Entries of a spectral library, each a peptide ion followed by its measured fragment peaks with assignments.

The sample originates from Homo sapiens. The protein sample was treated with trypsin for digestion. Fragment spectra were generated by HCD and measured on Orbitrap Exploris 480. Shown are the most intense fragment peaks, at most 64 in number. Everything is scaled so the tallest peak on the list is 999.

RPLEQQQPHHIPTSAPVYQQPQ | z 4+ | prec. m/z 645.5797
1. (110.071 33) "Imm-H"
2. (129.101 24)
3. (130.050 50) "y1-NH3"
4. (136.075 289) "Imm-Y"
5. (147.076 203) "y1"
6. (169.132 44) "PV-CO internal"
7. (181.096 37)
8. (197.128 46) "PV internal"
9. (227.101 71) "y2-NH3"
10. (239.112 37)
11. (240.096 30)
12. (244.128 999) "y2"
13. (257.124 55) "QQ internal"
14. (292.128 111) "YQ internal"
15. (309.153 25)
16. (354.177 32) "y3-H2O"
17. (360.189 32) "PVY internal"
18. (390.720 24)
19. (403.156 33)
20. (420.186 64) "YQQ internal"
21. (488.249 59) "PVYQ internal"
22. (505.267 23)
23. (515.605 27)
24. (521.608 30) "b13+++"
25. (538.612 43)
26. (544.614 93)
27. (550.621 24) "b14+++"
28. (553.295 32) "PTSAPV internal"
29. (553.612 24)
30. (557.787 39) "b9++"
31. (568.296 100)
32. (574.300 119) "b15+++"
33. (599.311 50)
34. (600.640 29)
35. (606.649 32) "b16+++"
36. (612.317 77)
37. (616.305 117) "PVYQQ internal"
38. (626.316 210) "b10++"
39. (639.663 46) "b17+++"
40. (668.862 69)
41. (669.354 36)
42. (682.859 458) "b11++"
43. (779.732 34)
44. (781.911 35) "b13++"
45. (807.407 31)
46. (816.419 111) "b14-H2O++"
47. (825.427 62) "b14++"
48. (843.428 24)
49. (846.932 32)
50. (847.448 30)
51. (851.940 188) "b15-H2O++"
52. (859.430 33) "y7"
53. (860.944 418) "b15++"
54. (880.458 25) "b7"
55. (909.964 31)
56. (945.006 45)
57. (950.496 32) "b17-NH3++"
58. (959.003 352) "b17++"
59. (1026.533 34)
60. (1040.538 97) "b18++"
61. (1104.563 55) "b19++"
62. (1114.567 47) "b9"
63. (1251.621 30) "b10"
64. (1364.711 105) "b11"
Match probability: 0.99